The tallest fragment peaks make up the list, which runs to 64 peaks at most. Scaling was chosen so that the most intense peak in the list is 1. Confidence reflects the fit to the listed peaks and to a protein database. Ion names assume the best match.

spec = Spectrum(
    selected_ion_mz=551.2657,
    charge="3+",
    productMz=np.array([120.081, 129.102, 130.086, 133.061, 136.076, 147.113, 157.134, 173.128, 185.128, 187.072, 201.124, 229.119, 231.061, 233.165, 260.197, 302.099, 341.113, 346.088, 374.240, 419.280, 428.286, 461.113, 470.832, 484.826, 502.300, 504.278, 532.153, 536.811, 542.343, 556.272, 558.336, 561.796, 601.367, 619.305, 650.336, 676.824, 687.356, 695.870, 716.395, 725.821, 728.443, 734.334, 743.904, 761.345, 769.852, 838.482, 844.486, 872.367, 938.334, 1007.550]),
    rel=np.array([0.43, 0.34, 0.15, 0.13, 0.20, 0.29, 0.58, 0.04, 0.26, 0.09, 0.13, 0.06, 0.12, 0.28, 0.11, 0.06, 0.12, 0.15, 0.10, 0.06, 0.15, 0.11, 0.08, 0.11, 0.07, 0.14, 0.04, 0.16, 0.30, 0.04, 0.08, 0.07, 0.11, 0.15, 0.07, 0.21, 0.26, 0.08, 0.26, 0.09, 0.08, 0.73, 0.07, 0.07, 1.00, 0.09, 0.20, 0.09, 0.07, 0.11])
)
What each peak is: [(147.113, "y1"), (260.197, "y2"), (374.240, "y3"), (502.300, "y4"), (601.367, "y5"), (716.395, "y6"), (844.486, "y7"), (1007.550, "y8"), (504.278, "y8(2+)"), (561.796, "y9(2+)"), (619.305, "y10(2+)"), (676.824, "y11(2+)"), (734.334, "y12(2+)"), (769.852, "y13(2+)"), (185.128, "b2"), (129.102, "y1-H2O"), (130.086, "y1-NH3"), (725.821, "y12-NH3(2+)"), (761.345, "y13-NH3(2+)"), (157.134, "a2"), (187.072, "AD internal"), (231.061, "DD internal"), (302.099, "ADD internal"), (346.088, "DDD internal"), (461.113, "DDDD internal"), (136.076, "imm Y")]
ID: LADDDDYKDVQNLK
Assignment confidence: 0.99
Also possible: none close
Modified residues: none
Mass error: +1.0 ppm
Share of listed intensity explained: 66%
Cleavages seen: 13 of 13
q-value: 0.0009
Organism: Mus musculus
Observed mass: 1650.775 Da

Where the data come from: The specimen is from Mus musculus. The sample: material: brain. Protease for the digest: trypsin. The data come from Q Exactive.